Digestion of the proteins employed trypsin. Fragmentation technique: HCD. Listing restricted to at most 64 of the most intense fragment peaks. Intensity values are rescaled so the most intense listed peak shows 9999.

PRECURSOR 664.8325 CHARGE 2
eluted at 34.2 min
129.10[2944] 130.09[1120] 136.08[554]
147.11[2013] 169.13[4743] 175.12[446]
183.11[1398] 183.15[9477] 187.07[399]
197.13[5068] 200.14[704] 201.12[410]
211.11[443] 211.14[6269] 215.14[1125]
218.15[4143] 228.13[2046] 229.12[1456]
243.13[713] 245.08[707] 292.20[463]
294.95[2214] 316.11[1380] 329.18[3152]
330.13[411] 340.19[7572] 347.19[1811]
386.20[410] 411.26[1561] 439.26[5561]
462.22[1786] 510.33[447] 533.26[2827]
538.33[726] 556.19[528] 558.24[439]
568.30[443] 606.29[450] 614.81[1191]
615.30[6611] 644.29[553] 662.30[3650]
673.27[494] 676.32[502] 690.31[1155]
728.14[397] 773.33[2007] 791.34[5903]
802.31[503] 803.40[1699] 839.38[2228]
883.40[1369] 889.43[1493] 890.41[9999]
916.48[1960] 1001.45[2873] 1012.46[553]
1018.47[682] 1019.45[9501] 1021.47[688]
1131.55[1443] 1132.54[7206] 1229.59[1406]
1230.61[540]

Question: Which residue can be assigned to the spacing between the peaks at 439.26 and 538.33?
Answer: The gap is 99.07, which matches valine (V), residue mass 99.07.

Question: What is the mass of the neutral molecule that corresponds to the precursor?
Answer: 1327.650 Da; that is (m/z − 1.00728) times 2.

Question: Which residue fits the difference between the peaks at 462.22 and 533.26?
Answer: Taking the difference yields 71.04, in agreement with alanine (A), residue mass 71.04.

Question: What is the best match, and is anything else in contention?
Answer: VPLEVQ(+0.98)EADEAK (prob. 0.99)

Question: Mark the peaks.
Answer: 147.11: y1 +K, 218.15: y2 +A, 347.19: y3 +E, 462.22: y4 +D, 533.26: y5 +A, 662.30: y6 +E, 791.34: y7 +Q(+0.98), 890.41: y8 +V, 1019.45: y9 +E, 1132.54: y10 +L, 1229.59: y11 +P, 615.30: y11^2+, 197.13: b2 +VP, 439.26: b4 +LE, 538.33: b5 +V, 129.10: y1-H2O, 130.09: y1-NH3, 200.14: y2-H2O, 201.12: y2-NH3, 329.18: y3-H2O, 644.29: y6-H2O, 773.33: y7-H2O, 1001.45: y9-H2O, 606.29: y11-H2O^2+, 292.20: b3-H2O, 169.13: a2, 411.26: a4, 510.33: a5, 183.15: internal PL-CO, 187.07: internal AD, 211.11: internal EV-H2O, 211.14: internal PL, 215.14: internal LE-CO, 229.12: internal EV, 243.13: internal LE, 245.08: internal DE, 316.11: internal EAD, 330.13: internal Q(+0.98)EA, 340.19: internal PLE, 568.30: internal PLEVQ(+0.98)

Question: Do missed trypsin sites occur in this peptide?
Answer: No.

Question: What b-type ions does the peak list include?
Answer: b2, b4 and b5.